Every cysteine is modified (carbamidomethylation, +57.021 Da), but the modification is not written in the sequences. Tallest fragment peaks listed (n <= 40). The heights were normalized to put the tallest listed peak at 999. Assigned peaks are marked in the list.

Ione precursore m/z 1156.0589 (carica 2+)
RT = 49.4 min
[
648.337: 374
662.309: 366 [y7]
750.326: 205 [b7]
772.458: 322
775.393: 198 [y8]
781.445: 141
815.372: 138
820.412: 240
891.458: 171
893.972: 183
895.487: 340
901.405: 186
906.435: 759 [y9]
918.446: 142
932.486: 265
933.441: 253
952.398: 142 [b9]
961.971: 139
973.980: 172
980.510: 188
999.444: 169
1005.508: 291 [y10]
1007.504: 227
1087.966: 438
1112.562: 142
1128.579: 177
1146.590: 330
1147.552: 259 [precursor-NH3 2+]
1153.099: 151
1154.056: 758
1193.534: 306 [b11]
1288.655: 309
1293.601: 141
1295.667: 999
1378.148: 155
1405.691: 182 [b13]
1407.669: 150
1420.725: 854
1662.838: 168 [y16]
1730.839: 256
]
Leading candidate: VSEGEFTDSQIIVMLGENGTGK - fairly high, 90%
Formula: C98H159N25O37S
Calculated mass: 2310.1049 Da
Intensity explained: 25%
Bonds covered: 8 of 21
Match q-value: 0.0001
Source protein: ABC transporter E family member 2 (ABCE2, Q8LPJ4)
Protein positions: 366-387
Protein's organism: Arabidopsis thaliana
Residues the ladder does not order: V1-F6, D8-S9, Q10-I11, G16-K22

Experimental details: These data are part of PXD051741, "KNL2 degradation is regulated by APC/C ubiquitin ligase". Sample from Arabidopsis thaliana. Experimental condition: extract: IgG bead affinity purification, in-gel tryptic digest. The protein sample was treated with trypsin for digestion. Acquired on maXis.